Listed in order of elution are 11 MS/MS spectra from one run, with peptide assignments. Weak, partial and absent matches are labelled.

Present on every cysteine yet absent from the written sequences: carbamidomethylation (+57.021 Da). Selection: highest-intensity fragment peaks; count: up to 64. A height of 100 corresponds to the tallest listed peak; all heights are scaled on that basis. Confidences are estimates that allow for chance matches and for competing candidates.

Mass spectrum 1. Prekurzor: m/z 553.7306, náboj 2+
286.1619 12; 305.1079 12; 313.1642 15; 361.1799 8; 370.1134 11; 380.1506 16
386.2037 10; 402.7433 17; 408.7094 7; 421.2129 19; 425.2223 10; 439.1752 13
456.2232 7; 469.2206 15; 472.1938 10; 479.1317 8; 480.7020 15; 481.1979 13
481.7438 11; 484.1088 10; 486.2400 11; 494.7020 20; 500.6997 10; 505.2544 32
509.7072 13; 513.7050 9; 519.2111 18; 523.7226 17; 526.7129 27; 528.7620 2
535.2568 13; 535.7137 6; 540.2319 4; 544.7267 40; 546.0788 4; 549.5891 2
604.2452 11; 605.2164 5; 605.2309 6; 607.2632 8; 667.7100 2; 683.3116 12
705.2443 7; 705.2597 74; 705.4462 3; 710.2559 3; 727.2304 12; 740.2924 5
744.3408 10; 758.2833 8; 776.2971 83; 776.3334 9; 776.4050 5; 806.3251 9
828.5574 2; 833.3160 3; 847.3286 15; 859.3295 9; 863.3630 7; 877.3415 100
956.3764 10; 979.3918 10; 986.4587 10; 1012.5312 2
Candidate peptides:
  AGTTATY(ph)EGR | 0.90
Explained intensity: 37%
Taxon: Homo sapiens
Interpreted peaks: 361.1799 -> y3, 705.2597 -> y5, 776.2971 -> y6, 877.3415 -> y7, 439.1752 -> y7^2+, 758.2833 -> y6-H2O, 859.3295 -> y7-H2O, 544.7267 -> p-H2O^2+

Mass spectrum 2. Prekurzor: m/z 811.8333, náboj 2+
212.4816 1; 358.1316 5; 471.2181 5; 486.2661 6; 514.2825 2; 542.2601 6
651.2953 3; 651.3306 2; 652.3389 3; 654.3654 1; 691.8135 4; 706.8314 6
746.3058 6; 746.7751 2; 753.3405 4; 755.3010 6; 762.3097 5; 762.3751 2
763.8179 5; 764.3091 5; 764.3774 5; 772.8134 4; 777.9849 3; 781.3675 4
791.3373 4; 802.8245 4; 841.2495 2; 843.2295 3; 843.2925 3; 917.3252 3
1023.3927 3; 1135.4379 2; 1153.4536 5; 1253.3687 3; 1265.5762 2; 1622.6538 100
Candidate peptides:
  DQNIEY(ph)EHQNPR | 0.90
Explained intensity: 56%
Taxon: Homo sapiens
Interpreted peaks: 514.2825 -> y4, 651.3306 -> y5, 1023.3927 -> y7, 358.1316 -> b3, 471.2181 -> b4, 843.2925 -> b6, 762.3751 -> y6-H2O, 1135.4379 -> y8-NH3, 802.8245 -> p-H2O^2+, 1622.6538 -> p

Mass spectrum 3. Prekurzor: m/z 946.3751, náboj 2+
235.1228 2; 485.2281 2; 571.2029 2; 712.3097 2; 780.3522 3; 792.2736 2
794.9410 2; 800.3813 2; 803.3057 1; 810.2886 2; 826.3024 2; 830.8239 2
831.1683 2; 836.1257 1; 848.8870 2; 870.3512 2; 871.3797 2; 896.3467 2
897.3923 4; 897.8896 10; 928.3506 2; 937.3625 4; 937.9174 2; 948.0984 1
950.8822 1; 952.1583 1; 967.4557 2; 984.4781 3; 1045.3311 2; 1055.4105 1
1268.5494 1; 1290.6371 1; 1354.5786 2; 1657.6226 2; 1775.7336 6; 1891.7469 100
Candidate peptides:
  HPSHS(ph)TT(ph)PSGPGDEVAR | 0.15
  HPS(ph)HSTT(ph)PSGPGDEVAR | 0.15
  HPS(ph)HS(ph)TTPSGPGDEVAR | 0.10
  HPS(ph)HST(ph)TPSGPGDEVAR | 0.05
The site of the modification is ambiguous.
Interpreted peaks (first sequence): 800.3813 -> y8, 984.4781 -> y10, 1657.6226 -> y15, 235.1228 -> b2, 967.4557 -> y10-NH3, 810.2886 -> b7-H3PO4, 897.3923 -> p-H3PO4^2+, 937.3625 -> p-H2O^2+, 1891.7469 -> p

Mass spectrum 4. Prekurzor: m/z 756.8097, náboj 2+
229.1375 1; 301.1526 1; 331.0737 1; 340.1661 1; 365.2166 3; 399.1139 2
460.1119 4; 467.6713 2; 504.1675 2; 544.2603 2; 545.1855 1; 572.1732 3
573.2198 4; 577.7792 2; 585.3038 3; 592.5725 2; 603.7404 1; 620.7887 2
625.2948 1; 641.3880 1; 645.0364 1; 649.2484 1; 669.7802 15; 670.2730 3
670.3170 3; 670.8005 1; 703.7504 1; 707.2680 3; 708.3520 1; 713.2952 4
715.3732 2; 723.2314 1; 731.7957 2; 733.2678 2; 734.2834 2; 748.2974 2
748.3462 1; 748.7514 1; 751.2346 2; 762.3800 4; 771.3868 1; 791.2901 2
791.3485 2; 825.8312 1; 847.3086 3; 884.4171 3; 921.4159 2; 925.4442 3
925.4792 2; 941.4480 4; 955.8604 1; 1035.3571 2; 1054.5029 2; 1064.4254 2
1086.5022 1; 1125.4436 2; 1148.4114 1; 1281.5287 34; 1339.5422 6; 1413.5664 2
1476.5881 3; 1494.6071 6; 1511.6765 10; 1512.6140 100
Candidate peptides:
  DY(ph)TQYYDHISK | 0.90
Explained intensity: 41%
Taxon: Homo sapiens
Interpreted peaks: 762.3800 -> y6, 925.4442 -> y7, 577.7792 -> y9^2+, 460.1119 -> b3, 751.2346 -> b5, 331.0737 -> a2, 748.2974 -> p-NH3^2+, 1512.6140 -> p

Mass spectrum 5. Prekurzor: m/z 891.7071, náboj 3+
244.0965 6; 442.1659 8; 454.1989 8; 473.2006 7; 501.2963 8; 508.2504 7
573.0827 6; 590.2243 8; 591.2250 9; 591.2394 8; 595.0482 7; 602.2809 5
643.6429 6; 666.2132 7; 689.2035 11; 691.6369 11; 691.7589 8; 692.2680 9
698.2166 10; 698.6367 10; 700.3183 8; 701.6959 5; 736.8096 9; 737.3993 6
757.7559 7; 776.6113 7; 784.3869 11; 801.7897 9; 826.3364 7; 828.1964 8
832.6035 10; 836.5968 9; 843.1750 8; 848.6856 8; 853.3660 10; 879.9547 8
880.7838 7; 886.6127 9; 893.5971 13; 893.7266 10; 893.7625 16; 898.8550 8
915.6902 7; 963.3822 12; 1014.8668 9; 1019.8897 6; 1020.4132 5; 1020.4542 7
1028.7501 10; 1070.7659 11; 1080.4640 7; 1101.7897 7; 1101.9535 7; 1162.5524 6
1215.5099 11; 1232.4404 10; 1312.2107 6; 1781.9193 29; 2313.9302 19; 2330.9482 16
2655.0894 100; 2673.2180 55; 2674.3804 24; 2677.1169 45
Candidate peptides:
  ENVEYIEREESDGEY(ph)DEFGRK | 0.90
Explained intensity: 14%
Taxon: Homo sapiens
Interpreted peaks: 691.7589 -> y11^2+, 898.8550 -> y14^2+, 963.3822 -> y15^2+, 2330.9482 -> y18, 1215.5099 -> y19^2+, 848.6856 -> y20^3+, 244.0965 -> b2, 1162.5524 -> b9, 2313.9302 -> y18-NH3, 454.1989 -> b4-H2O, 508.2504 -> b8-H2O^2+

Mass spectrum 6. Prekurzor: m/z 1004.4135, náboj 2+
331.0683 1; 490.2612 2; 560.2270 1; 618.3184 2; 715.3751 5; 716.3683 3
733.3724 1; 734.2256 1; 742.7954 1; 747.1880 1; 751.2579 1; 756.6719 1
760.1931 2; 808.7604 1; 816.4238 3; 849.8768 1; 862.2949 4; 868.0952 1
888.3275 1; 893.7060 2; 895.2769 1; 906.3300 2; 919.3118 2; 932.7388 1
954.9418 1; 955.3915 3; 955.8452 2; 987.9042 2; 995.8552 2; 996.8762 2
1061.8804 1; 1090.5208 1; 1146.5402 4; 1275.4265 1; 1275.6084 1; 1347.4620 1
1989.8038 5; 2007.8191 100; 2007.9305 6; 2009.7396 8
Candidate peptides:
  MMDY(ph)LQGSGETPQTDVR | 0.90
Explained intensity: 69%
Taxon: Homo sapiens
Interpreted peaks: 490.2612 -> y4, 618.3184 -> y5, 715.3751 -> y6, 816.4238 -> y7, 1146.5402 -> y11, 734.2256 -> b5, 862.2949 -> b6, 919.3118 -> b7, 1275.4265 -> b11-H2O, 2007.8191 -> p

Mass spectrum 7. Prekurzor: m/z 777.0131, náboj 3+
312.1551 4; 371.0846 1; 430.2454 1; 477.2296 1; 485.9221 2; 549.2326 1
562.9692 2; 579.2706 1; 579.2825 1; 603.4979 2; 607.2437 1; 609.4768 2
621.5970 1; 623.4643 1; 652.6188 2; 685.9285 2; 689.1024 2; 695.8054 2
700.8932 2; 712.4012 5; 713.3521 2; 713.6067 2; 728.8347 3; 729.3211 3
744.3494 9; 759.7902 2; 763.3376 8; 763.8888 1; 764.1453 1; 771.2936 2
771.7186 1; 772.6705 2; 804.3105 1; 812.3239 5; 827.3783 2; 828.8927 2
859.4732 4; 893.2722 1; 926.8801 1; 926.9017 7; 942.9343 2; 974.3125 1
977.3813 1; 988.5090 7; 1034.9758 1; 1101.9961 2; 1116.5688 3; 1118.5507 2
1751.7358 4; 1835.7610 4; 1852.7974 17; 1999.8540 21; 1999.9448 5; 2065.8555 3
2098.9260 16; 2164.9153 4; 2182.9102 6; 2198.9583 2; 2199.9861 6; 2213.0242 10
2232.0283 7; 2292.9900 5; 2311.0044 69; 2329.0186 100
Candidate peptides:
  ETVFTKS(ph)PY(ph)QEFTDHLVK | 0.99
Explained intensity: 61%
Taxon: Homo sapiens
Interpreted peaks: 712.4012 -> y6, 859.4732 -> y7, 430.2454 -> y7^2+, 988.5090 -> y8, 1116.5688 -> y9, 728.8347 -> y11^2+, 812.3239 -> y12^2+, 1751.7358 -> y13, 1852.7974 -> y14, 926.9017 -> y14^2+, 1999.8540 -> y15, 2098.9260 -> y16, 2199.9861 -> y17, 477.2296 -> b4, 607.2437 -> b9^2+, 2182.9102 -> b17, 763.3376 -> y12-H3PO4^2+, 827.3783 -> y13-H3PO4^2+, 1835.7610 -> y14-NH3, 312.1551 -> b3-H2O, 977.3813 -> b15-NH3^2+, 2065.8555 -> b16-H2O, 2164.9153 -> b17-H2O, 744.3494 -> p-H3PO4^3+, 2329.0186 -> p

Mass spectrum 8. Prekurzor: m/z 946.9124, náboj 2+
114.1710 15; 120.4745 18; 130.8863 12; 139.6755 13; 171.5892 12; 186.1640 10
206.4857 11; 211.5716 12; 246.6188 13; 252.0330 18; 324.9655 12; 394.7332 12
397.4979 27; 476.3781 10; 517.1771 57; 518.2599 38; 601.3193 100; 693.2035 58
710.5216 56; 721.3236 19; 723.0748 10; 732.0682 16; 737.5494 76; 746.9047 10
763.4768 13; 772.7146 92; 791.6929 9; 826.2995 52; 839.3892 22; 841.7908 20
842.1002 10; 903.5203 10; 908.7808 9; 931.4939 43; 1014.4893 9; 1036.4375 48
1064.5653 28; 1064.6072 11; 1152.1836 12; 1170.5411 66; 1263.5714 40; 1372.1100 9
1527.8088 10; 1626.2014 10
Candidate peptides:
  EEEELNLPIS(ph)PEEER | 0.90
Explained intensity: 19%
Taxon: Homo sapiens
Interpreted peaks: 826.2995 -> y6, 1036.4375 -> y8, 1263.5714 -> y10, 517.1771 -> b4, 839.3892 -> b7-H2O

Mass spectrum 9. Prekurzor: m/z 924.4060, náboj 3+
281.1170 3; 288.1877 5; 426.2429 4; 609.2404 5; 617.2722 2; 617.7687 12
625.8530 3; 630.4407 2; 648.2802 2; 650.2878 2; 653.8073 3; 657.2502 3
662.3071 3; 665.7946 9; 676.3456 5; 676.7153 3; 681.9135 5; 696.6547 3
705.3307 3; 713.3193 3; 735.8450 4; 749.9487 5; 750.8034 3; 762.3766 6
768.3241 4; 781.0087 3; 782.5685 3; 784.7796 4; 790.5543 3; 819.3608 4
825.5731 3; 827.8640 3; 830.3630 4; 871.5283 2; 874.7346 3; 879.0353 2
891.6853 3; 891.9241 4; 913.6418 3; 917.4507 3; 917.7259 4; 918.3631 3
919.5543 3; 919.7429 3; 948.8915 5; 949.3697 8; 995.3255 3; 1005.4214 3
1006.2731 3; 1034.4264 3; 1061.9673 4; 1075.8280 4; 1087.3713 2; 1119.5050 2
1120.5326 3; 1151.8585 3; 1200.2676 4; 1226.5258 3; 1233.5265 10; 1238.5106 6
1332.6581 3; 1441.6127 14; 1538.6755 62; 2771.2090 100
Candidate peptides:
  LALPGHAESY(ph)NPPPEY(ph)LLSEEER | 0.85
Explained intensity: 54%
Taxon: Homo sapiens
Interpreted peaks: 762.3766 -> y6, 1441.6127 -> y11, 1538.6755 -> y12, 1119.5050 -> b10, 1233.5265 -> b11, 617.2722 -> b11^2+, 665.7946 -> b12^2+, 948.8915 -> b16^2+, 1005.4214 -> b17^2+, 1061.9673 -> b18^2+, 2771.2090 -> p

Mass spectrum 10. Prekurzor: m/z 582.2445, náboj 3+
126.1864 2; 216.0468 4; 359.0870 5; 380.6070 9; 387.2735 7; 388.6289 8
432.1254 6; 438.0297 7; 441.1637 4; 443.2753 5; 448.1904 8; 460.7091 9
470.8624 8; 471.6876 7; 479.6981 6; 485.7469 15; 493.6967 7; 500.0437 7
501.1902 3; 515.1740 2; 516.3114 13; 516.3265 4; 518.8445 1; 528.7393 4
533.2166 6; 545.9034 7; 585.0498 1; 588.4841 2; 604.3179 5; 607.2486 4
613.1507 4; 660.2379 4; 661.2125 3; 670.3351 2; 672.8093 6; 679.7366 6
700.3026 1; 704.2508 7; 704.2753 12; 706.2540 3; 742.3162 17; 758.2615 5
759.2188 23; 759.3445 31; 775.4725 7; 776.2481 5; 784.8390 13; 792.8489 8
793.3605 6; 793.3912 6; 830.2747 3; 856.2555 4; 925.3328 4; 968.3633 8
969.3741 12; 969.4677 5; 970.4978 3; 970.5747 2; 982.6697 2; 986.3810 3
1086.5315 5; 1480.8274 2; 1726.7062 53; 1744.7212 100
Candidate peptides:
  CTY(ph)RDPLY(ph)EIVR | 0.99
Explained intensity: 45%
Taxon: Homo sapiens
Interpreted peaks: 387.2735 -> y3, 516.3114 -> y4, 759.3445 -> y5, 969.4677 -> y7, 742.3162 -> y10^2+, 792.8489 -> y11^2+, 661.2125 -> b4, 776.2481 -> b5, 388.6289 -> b5^2+, 986.3810 -> b7, 493.6967 -> b7^2+, 679.7366 -> b9^2+, 759.2188 -> b5-NH3, 856.2555 -> b6-NH3, 968.3633 -> b7-H2O, 1744.7212 -> p, 501.1902 -> internal TY(ph)R

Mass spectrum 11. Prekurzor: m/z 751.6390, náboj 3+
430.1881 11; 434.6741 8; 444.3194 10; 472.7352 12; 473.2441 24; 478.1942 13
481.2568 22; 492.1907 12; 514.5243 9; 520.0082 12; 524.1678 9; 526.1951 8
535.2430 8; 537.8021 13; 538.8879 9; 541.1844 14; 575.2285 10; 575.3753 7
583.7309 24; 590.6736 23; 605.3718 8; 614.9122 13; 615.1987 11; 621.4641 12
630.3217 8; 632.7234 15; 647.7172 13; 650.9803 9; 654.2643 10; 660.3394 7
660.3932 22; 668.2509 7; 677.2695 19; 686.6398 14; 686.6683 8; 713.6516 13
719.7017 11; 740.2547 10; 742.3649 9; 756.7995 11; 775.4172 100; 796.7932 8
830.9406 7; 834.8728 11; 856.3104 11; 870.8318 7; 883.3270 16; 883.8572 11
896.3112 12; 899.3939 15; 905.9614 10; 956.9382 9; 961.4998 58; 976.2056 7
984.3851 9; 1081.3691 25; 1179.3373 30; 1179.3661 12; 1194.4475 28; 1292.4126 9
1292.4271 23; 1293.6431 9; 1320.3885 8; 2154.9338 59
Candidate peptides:
  RGTGQS(ph)DDS(ph)DIWDDTALIK | 0.45
  RGT(ph)GQS(ph)DDSDIWDDTALIK | 0.25
  RGT(ph)GQSDDS(ph)DIWDDTALIK | 0.15
The site of the modification is ambiguous.
Taxon: Homo sapiens
Interpreted peaks (first sequence): 444.3194 -> y4, 660.3932 -> y6, 775.4172 -> y7, 961.4998 -> y8, 481.2568 -> y8^2+, 537.8021 -> y9^2+, 1179.3373 -> b10, 1292.4126 -> b11, 472.7352 -> y8-NH3^2+, 1081.3691 -> b10-H3PO4, 541.1844 -> b10-H3PO4^2+, 1194.4475 -> b11-H3PO4, 856.3104 -> b15-H3PO4^2+, 896.3112 -> b15-H2O^2+

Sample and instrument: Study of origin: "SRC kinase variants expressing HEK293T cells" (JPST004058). Biological source: Homo sapiens. HEK293T cells expressing GFP-fused SRC kinase domain variants were compared with GFP-only control cells. Phosphopeptides were enriched and analysed by phosphoproteomics to study the effects of the variants. Conditions of this sample: strain: HEK293T; material: cell lysate; extract: TiO2 phosphopeptide enrichment. Cleaved with trypsin.